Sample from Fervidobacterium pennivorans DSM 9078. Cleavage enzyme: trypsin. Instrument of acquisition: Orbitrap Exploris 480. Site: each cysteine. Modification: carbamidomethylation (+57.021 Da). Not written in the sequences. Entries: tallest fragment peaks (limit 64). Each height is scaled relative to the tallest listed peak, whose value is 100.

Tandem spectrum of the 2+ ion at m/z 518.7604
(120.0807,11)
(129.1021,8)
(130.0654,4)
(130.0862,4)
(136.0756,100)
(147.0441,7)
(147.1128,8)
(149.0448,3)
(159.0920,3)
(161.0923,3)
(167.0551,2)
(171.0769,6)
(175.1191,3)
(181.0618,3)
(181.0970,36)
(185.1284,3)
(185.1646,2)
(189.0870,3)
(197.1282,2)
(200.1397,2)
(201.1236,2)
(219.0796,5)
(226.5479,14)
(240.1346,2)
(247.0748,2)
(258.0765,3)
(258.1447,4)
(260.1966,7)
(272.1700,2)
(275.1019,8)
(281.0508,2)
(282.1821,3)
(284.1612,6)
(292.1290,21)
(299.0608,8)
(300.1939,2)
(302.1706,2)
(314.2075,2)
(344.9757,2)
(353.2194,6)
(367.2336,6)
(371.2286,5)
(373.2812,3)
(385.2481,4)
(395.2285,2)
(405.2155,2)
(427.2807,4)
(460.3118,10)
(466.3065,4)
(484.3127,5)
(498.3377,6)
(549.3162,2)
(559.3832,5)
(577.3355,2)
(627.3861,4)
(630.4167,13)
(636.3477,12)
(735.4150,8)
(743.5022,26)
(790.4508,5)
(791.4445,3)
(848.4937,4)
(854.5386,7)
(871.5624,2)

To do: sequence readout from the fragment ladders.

Precursor m/z 518.7604, charge 2+, neutral mass 1035.506 Da.

y ladder as read from the C-terminus, with water plus a proton (19.018) as the base:
y1 175.1191: +156.1013 = R
y2 272.1700: +97.0509 = P
y3 385.2481: +113.0781 = L/I
y4 498.3377: +113.0896 = L/I
y5 627.3861: +129.0484 = E
y6 790.4508: +163.0647 = Y
Step from the final y ion to the whole peptide (MH+): 246.06 = a gap (could be D + M, in either order)

That gives {246.06}YELLPR; these steps do not settle the rest. Read L as L or I.

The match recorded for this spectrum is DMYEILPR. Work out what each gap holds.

246.06: DM, 246.067 by calculation
The whole peptide comes to 1035.506 Da, against 1035.506 measured.

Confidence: confident
Explained peaks:
Imm-Y: 136.0756
y4: 498.3377
y6: 790.4508
a2: 219.0796
y5: 627.3861
y3: 385.2481
y1: 175.1191
b2: 247.0748
y2: 272.1700
Further peaks fit a co-eluting peptide: YQLAVSLLK (2+), giving y1 147.1128, y2 260.1966, b2 292.1290, y3 373.2812, b3 405.2155, y4 460.3118, y5 559.3832, y6 630.4167, y7 743.5022, y8 871.5624